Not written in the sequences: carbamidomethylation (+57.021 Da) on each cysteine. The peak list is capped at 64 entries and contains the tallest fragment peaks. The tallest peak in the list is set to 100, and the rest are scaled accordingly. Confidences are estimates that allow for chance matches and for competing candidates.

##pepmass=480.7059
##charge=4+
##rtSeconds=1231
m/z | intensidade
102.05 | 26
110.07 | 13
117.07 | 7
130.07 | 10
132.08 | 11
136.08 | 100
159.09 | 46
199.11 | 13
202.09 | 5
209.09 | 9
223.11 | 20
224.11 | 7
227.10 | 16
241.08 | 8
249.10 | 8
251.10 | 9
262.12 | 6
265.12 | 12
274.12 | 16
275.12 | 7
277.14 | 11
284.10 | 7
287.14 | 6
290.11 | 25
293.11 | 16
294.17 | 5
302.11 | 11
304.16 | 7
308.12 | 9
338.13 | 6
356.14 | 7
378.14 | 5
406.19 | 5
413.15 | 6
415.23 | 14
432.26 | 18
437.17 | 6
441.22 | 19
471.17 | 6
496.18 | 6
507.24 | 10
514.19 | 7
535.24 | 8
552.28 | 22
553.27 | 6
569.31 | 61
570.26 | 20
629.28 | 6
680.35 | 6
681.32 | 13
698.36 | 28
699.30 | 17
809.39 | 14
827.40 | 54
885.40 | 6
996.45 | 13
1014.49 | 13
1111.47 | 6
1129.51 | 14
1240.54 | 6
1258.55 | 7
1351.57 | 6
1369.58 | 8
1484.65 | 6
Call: GSYEPEEDWEEHREK [99%]
Theoretical neutral mass: 1918.7969 Da | Precursor error: -1.3 ppm | Matched intensity: 69% | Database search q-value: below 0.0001 | Species: Oryctolagus cuniculus | Order not shown by the fragments: G1-Y3, P5-E6, E7-D8, R13-K15
Ion assignments: 136.08 imm. Y | 569.31 y4 | 827.40 y6 | 159.09 imm. W | 698.36 y5 | 102.05 imm. E | 290.11 b3-H2O | 223.11 internal-SY-CO | 432.26 y3 | 293.11 internal-YE | 274.12 internal-DW-CO | 227.10 internal-EP | 809.39 y6-H2O | 415.23 y3-NH3 | 681.32 y5-NH3 | 110.07 imm. H | 996.45 y7-NH3 | 199.11 internal-EP-CO | 265.12 internal-YE-CO | 302.11 internal-DW | 507.24 y7++ | 209.09 internal-EP-H2O | 308.12 b3 | 251.10 internal-SY | 117.07 a2 | 356.14 internal-EPE | 471.17 internal-PEED | 437.17 b4 | 629.28 y9++ | 680.35 y5-H2O | 338.13 internal-EPE-H2O | 1111.47 y8-NH3 | 294.17 internal-HR

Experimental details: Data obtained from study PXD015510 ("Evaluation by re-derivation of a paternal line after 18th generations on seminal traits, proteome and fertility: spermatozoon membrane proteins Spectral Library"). The sample under study is from Oryctolagus cuniculus cuniculus. Experimental condition: strain: paternal line R; material: spermatozoa. Digestion: trypsin. For these measurements the instrument was TripleTOF 5600.